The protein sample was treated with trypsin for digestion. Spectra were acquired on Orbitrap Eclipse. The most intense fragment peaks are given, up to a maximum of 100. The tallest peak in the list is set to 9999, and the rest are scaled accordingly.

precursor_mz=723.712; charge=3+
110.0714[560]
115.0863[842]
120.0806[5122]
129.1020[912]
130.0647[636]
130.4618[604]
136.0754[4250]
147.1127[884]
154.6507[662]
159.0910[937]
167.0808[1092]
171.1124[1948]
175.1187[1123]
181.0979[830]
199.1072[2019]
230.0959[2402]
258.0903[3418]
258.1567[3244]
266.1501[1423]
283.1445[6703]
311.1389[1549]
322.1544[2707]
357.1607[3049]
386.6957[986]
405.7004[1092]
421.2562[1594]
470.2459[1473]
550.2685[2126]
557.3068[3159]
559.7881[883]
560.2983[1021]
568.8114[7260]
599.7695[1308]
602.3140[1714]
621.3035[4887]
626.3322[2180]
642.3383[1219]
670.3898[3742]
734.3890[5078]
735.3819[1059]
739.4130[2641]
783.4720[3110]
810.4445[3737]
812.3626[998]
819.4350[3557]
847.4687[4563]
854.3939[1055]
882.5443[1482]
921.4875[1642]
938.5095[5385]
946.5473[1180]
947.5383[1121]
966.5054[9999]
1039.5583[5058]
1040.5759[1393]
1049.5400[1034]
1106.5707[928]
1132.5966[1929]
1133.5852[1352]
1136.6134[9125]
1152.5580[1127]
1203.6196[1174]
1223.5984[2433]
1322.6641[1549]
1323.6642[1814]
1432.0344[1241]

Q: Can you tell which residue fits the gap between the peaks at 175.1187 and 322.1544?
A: With a residue mass of 147.0354, methionine (M) with oxidation matches the gap of 147.0357.

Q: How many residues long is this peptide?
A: 19 residues.

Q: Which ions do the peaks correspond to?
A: 175.1187 -> y1 +R, 322.1544 -> y2 +M[Oxidation], 550.2685 -> y4 +LD, 621.3035 -> y5 +A, 734.3890 -> y6 +I, 847.4687 -> y7 +L, 946.5473 -> y8 +V, 1106.5707 -> y9 +C[Carbamidomethyl], 1203.6196 -> y10 +P, 602.3140 -> y10++, 421.2562 -> b4, 819.4350 -> b8, 966.5054 -> b9 +F, 1223.5984 -> b11 +PC[Carbamidomethyl], 1322.6641 -> b12 +V, 810.4445 -> b15++ +LIA, 258.1567 -> y2-CH4SO, 557.3068 -> y5-CH4SO, 670.3898 -> y6-CH4SO, 783.4720 -> y7-CH4SO, 882.5443 -> y8-CH4SO, 938.5095 -> a9, 357.1607 -> int. PC[Carbamidomethyl]V, 470.2459 -> int. PC[Carbamidomethyl]VL, 110.0714 -> immonium H, 120.0806 -> immonium F, 1323.6642 -> b12 isotope

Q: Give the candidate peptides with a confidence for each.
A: LLGHPTEAFPC[Carbamidomethyl]VLIALDM[Oxidation]R (very high)

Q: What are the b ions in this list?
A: b4, b8, b9, b11, b12 and b15.

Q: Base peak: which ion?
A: The peak at m/z 966.5054 is b9: the first 9 residues (LLGHPTEAF), charge 1+.